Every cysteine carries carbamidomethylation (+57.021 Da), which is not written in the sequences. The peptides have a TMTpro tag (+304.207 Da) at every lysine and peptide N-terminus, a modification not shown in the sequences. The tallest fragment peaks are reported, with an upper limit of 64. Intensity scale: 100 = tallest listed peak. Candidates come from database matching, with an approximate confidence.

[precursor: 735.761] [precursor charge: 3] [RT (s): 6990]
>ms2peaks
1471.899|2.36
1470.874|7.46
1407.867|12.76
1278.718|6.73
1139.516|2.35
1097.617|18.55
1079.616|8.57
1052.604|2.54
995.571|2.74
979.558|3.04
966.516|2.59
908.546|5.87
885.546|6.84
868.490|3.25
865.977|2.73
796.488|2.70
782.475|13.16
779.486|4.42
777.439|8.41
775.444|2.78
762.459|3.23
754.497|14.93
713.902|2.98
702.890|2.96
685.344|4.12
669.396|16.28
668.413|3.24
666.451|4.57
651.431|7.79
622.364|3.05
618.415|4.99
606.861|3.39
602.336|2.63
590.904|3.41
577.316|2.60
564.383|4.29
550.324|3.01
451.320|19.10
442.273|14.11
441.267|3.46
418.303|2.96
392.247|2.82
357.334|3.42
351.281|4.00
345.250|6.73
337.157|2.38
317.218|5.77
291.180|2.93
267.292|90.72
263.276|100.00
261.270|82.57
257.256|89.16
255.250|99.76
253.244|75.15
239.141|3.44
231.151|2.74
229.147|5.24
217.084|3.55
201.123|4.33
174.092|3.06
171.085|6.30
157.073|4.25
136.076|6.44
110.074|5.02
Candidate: HIGGIVTDLSEQSLK (confidence 0.90)
Modified residues: only the fixed ones
Theoretical neutral mass: 2204.2662 Da
Matched intensity: 15%
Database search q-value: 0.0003
Protein match: Protein phosphatase 1 regulatory subunit 7 (Ppp1r7, A0A8C2LDW2)
Position in protein: 35-49
Explained peaks:
y1	451.320
y3	651.431
y4	779.486
y5	908.546
y6	995.571
b1	442.273
b4	669.396
b5	782.475
b8	1097.617
b11^2	713.902
y3-H2O^2	317.218
y4-NH3	762.459
b8-H2O	1079.616
H immonium	110.074

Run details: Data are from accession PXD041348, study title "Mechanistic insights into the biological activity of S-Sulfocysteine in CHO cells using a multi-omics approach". The material is from Cricetulus griseus. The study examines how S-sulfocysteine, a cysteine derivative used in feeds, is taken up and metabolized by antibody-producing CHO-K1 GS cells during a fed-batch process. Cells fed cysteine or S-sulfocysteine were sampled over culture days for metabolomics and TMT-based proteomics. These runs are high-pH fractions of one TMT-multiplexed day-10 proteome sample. Cleaved with trypsin. What were the spectra measured on? timsTOF Pro.